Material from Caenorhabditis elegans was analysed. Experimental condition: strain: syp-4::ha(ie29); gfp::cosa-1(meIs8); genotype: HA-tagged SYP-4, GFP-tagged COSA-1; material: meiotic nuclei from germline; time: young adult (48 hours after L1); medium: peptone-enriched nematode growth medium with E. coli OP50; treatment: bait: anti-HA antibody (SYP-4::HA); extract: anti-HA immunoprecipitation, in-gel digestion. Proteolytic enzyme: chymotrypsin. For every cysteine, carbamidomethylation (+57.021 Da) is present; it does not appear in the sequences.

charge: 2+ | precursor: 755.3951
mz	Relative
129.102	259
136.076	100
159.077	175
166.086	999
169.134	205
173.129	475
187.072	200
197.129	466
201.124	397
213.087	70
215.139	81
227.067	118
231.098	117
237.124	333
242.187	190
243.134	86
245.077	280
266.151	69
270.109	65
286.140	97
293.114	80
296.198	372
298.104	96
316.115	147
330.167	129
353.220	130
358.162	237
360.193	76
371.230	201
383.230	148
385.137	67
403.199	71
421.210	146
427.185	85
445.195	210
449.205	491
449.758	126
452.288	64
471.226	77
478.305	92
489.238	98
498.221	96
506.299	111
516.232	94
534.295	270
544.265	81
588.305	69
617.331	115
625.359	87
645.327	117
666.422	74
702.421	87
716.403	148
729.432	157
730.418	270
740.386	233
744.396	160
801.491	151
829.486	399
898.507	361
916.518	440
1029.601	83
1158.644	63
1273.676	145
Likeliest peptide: IKEYPVVSIEDAF (99%)
PTMs: none
Monoisotopic mass: 1508.7763 Da
Intensity explained: 53%
Bonds covered: 10 of 12
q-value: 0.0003
From protein: Enolase (enol-1, Q27527)
Measured neutral mass: 1508.776 Da
Residues whose order the peaks leave open: I1-K2, P5-V6
What each peak is: Imm-Y = 136.076, y1+ = 166.086, y2+ = 237.124, b2+ = 242.187, internal PVV = 296.198, internal EDA-H2O = 298.104, internal EDA = 316.115, internal SIE = 330.167, b3-H2O+ = 353.220, internal IED = 358.162, internal YPV = 360.193, b3+ = 371.230, internal PVVS = 383.230, internal KEY-H2O = 403.199, internal KEY = 421.210, internal SIED = 445.195, b8-H2O++ = 449.758, internal EYPV = 489.238, b9-H2O++ = 506.299, b4+ = 534.295, internal PVVSIE = 625.359, a6+ = 702.421, b6+ = 730.418, a7+ = 801.491, b7+ = 829.486, b8-H2O+ = 898.507, b8+ = 916.518, b9+ = 1029.601, b10+ = 1158.644, b11+ = 1273.676